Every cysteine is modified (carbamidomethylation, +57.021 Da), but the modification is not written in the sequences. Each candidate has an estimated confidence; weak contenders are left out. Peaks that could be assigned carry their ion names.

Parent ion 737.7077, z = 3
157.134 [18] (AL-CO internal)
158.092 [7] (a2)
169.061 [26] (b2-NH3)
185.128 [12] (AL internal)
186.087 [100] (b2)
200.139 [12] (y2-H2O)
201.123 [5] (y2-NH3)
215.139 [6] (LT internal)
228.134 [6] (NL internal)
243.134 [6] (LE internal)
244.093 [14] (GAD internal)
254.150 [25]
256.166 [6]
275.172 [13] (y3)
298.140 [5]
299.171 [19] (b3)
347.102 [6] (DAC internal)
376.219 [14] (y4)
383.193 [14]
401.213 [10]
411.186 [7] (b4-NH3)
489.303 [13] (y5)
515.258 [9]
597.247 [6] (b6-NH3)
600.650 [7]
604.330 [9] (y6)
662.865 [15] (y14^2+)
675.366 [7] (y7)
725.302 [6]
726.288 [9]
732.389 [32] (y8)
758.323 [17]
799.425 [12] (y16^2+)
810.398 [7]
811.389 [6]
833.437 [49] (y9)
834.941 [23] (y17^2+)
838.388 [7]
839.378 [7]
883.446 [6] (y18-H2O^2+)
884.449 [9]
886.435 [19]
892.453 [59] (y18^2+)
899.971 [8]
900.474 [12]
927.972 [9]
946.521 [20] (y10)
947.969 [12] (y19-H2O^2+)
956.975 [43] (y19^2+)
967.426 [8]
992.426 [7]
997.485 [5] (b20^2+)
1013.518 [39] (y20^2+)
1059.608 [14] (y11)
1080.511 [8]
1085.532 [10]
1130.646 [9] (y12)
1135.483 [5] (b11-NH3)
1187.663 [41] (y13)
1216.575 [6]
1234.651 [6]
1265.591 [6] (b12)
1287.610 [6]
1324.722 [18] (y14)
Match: ANLEDACLHGALLTGADLTGAK (99%)
Modified residues: only the fixed ones | Chemical formula: C93H155N27O33S | Theoretical neutral mass: 2210.1001 Da | Explained intensity: 75% | Backbone bonds with an ion: 18 of 21 | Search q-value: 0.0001 | Protein: Sll0414 protein (sll0414, Q55112) | Residues: 114-135

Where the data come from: The sample was taken from Synechocystis sp. PCC 6803 substr. GT-I. Sample details: strain: PCC 6803 substrain GT-I; material: cells; medium: BG-11; setting: turbidostat photobioreactor, artificial day-night light regime, 7% CO2. Proteins were digested with trypsin. MS/MS on Q Exactive HF, fragmentation by HCD.